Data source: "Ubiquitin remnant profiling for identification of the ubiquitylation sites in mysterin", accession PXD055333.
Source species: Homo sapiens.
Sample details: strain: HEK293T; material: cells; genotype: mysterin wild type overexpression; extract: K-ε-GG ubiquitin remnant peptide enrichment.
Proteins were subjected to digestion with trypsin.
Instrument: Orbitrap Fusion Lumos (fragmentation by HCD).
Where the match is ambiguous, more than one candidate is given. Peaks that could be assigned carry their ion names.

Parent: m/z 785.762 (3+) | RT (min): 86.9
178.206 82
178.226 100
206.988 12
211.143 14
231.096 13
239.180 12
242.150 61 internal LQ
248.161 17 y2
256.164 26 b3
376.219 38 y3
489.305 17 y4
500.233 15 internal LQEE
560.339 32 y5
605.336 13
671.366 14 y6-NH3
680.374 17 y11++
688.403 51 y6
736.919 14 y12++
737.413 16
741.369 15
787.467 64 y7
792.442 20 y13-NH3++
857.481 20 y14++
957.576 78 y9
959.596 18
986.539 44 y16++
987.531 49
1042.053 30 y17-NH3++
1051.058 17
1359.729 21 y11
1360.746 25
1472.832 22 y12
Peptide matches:
#1 AALQEELQLC(cam)K(gg)GLVQALQTK (99%)
Intensity explained: 61%
Bonds covered: 12 of 19
Taxon: Homo sapiens
Measured neutral mass: 2354.264 Da
Order taken from the database: A1-L3, L7-Q8, C10-K11, G12-L13, T19-K20